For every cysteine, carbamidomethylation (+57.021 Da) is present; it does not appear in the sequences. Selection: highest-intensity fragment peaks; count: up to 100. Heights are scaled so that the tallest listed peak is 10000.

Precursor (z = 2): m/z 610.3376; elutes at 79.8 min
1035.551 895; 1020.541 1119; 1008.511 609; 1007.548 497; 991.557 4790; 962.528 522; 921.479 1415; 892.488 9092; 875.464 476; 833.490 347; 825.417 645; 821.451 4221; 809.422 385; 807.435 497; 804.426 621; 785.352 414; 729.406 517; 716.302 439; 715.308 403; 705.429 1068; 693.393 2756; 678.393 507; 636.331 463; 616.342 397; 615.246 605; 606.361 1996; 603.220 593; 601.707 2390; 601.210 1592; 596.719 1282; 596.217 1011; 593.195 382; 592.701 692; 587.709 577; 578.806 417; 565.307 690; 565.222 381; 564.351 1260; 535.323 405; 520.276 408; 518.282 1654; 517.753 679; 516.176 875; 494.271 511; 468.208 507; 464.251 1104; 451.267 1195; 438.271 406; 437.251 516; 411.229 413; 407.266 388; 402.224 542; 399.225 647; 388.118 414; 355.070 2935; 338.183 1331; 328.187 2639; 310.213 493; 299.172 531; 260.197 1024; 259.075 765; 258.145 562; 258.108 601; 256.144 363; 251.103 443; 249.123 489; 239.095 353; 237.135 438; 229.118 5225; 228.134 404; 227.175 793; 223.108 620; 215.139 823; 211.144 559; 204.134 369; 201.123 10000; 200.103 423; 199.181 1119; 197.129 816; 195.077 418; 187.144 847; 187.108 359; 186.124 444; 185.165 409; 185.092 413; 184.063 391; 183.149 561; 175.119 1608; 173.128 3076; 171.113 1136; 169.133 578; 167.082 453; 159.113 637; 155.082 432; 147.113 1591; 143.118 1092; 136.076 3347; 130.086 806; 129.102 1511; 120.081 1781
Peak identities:
* 175.119 = y1 +R
* 338.183 = y2 +Y
* 451.267 = y3 +L
* 564.351 = y4 +L
* 693.393 = y5 +E
* 821.451 = y6 +Q
* 411.229 = y6++
* 892.488 = y7 +A
* 991.557 = y8 +V
* 229.118 = b2 +DI
* 328.187 = b3 +V
* 399.225 = b4 +A
* 804.426 = y6-NH3
* 402.224 = y6-H2O++
* 875.464 = y7-NH3
* 201.123 = a2
* 143.118 = internal-VA-CO
* 171.113 = internal-VA
* 199.181 = internal-LL-CO
* 200.103 = internal-AQ
* 227.175 = internal-LL
* 258.108 = internal-QE
* 299.172 = internal-VAQ
* 136.076 = immonium Y
Assignment: DIVAQELLYR (prob. 0.99)
Mods: none
Chemical formula: C55H90N14O17
Monoisotopic mass: 1218.6608 Da
Precursor mass error: -0.2 ppm
Explained intensity: 49%
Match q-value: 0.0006
Specificity: one end was not made by the enzyme

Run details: Sampled organism(s): Homo sapiens. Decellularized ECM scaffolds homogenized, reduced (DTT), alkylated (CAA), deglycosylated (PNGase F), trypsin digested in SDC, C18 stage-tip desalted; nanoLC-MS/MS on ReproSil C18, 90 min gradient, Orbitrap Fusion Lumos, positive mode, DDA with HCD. Proteolysis was carried out with trypsin. Instrument used: Orbitrap Fusion Lumos. Fragmentation used: HCD.